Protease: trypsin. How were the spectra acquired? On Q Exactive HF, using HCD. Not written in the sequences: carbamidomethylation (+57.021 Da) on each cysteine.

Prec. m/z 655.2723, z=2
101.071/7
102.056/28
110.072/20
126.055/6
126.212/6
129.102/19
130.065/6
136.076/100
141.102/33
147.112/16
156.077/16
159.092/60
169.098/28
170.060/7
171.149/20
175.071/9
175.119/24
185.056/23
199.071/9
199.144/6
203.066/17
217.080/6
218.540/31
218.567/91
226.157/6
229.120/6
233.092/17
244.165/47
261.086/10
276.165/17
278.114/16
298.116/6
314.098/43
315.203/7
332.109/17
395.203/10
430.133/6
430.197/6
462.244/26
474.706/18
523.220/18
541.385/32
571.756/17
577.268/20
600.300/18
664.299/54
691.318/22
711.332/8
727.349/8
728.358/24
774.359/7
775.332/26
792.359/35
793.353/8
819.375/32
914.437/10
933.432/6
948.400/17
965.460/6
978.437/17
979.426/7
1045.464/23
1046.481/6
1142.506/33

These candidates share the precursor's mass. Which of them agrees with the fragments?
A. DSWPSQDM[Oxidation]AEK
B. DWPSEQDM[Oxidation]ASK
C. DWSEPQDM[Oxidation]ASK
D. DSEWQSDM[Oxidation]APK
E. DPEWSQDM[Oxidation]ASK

D (DSEWQSDM[Oxidation]APK).

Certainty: 99%
Fragment annotation: Q immonium (101.071), E immonium (102.056), y1-H2O+ (129.102), y1+ (147.112), W immonium (159.092), a2+ (175.071), b2-H2O+ (185.056), b2+ (203.066), y2-H2O+ (226.157), y2+ (244.165), b3-H2O+ (314.098), y3+ (315.203), b3+ (332.109), y4+ (462.244), y5+ (577.268), y6-CH4SO+ (600.300), y6+ (664.299), y7-CH4SO+ (728.358), y7-H2O+ (774.359), y7-NH3+ (775.332), y7+ (792.359), y8-CH4SO+ (914.437), y8+ (978.437)